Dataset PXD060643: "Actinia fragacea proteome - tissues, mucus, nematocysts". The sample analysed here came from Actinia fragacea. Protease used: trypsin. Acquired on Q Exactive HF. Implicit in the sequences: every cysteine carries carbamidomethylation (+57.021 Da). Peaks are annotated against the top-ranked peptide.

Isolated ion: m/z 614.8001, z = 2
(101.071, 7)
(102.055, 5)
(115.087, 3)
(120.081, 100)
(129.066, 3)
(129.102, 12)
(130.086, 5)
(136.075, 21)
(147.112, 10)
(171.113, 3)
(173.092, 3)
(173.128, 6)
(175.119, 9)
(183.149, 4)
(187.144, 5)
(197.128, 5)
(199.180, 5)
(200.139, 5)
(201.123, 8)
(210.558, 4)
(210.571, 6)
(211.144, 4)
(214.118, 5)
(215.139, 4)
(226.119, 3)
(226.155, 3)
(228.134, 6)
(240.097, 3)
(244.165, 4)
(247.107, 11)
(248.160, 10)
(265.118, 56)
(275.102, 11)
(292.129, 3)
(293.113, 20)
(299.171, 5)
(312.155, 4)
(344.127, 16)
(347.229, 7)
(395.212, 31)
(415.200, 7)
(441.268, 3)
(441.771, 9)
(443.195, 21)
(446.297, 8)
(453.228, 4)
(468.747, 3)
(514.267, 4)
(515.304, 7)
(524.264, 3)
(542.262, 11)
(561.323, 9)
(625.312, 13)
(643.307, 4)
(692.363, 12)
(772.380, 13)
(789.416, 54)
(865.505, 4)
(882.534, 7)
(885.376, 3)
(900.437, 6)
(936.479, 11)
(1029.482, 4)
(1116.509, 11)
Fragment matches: {"120.081": "F immonium", "265.118": "a2+", "789.416": "y7+", "395.212": "y7++", "136.075": "Y immonium", "443.195": "PMDV internal", "293.113": "b2+", "344.127": "PMD internal", "129.102": "y1-H2O+", "692.363": "y6+", "936.479": "y8+", "542.262": "PMDVV internal", "275.102": "b2-H2O+", "147.112": "y1+", "248.160": "y2+", "561.323": "y5+", "201.123": "VT internal", "446.297": "y4+", "347.229": "y3+", "173.128": "VT-CO internal", "102.055": "a1+", "130.086": "y1-NH3+", "643.307": "PMDVVT internal", "468.747": "y8++"}
Likeliest peptide: EYFPMDVVTK - 99%
Modified residues: none
Molecular formula: C57H85N11O17S
Theoretical neutral mass: 1227.5846 Da
Explained intensity: 67%
Source protein: Thimet oligopeptidase-like (LOC116297513, A0A6P8HZ08)
Location: 344-353
Observed mass: 1227.586 Da
Stretches of unproven order: E1-Y2